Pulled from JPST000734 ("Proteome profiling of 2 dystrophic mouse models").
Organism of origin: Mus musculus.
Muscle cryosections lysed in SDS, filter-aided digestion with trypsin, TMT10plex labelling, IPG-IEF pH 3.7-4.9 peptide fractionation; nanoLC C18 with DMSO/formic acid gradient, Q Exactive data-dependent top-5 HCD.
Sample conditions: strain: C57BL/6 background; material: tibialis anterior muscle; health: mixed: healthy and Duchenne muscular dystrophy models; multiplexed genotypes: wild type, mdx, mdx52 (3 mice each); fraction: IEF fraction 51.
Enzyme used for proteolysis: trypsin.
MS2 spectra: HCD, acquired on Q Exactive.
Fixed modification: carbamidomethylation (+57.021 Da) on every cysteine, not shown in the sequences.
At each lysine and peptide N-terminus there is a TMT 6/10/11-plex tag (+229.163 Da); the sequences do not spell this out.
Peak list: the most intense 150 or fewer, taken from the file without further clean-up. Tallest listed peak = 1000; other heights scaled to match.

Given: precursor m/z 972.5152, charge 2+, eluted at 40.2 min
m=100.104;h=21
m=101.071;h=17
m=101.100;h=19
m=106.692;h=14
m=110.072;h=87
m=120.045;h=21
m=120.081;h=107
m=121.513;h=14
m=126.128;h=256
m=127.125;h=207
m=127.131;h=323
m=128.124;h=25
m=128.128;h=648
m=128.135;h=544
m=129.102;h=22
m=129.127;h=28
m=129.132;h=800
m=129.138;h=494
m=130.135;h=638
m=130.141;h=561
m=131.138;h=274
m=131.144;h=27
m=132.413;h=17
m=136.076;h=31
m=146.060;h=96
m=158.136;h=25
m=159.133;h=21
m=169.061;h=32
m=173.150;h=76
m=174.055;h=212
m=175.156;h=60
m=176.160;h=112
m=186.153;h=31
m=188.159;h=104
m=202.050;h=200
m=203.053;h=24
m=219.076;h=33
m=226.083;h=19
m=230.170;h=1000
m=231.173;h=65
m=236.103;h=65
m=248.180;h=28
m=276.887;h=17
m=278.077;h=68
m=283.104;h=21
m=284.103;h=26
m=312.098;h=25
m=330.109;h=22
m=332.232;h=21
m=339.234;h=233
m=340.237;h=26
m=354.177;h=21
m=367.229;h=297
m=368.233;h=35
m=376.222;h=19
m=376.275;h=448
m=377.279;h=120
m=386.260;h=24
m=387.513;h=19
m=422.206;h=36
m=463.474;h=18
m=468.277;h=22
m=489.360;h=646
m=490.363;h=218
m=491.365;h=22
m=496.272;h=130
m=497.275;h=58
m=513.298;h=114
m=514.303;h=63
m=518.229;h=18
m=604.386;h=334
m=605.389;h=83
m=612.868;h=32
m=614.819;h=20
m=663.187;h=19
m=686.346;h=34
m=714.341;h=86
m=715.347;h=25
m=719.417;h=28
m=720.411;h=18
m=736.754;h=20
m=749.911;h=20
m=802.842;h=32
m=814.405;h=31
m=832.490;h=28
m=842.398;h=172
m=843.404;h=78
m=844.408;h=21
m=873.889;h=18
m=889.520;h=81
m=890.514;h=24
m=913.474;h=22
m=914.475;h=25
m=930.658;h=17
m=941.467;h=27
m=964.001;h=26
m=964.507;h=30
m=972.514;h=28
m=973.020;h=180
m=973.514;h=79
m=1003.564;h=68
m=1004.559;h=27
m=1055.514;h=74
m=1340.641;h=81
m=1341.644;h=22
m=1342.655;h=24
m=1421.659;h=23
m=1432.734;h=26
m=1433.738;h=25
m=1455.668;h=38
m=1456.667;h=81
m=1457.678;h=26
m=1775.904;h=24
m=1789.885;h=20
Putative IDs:
  HEW[Dioxidation]QVNGLDDIK, high
Mods: dioxidation on W3 | Bond coverage: 11 of 11 | Residues the ladder does not order: none
Fragment annotation:
mz,ion
376.275,y(1)
489.360,y(2)
604.386,y(3)
719.417,y(4)
832.490,y(5)
889.520,y(6)
1003.564,y(7)
367.229,b(1)
496.272,b(2)
714.341,b(3)
842.398,b(4)
941.467,b(5)
1055.514,b(6)
1340.641,b(9)
1455.668,b(10)
339.234,a(1)
468.277,a(2)
686.346,a(3)
814.405,a(4)
913.474,a(5)
964.001,parent-17^2
972.514,parent^2
101.071,imm. Q
110.072,imm. H
230.170,tag ion
126.128,reporter
127.125,reporter
127.131,reporter
128.124,reporter
128.128,reporter
128.135,reporter
129.127,reporter
129.132,reporter
129.138,reporter
130.135,reporter
130.141,reporter
131.138,reporter
131.144,reporter
231.173,tag ion iso1
340.237,a(1) iso1
368.233,b(1) iso1
377.279,y(1) iso1
490.363,y(2) iso1
491.365,y(2) iso2
497.275,b(2) iso1
605.389,y(3) iso1
715.347,b(3) iso1
843.404,b(4) iso1
844.408,b(4) iso2
914.475,a(5) iso1
964.507,parent-17^2 iso1
1004.559,y(7) iso1
1341.644,b(9) iso1
1342.655,b(9) iso2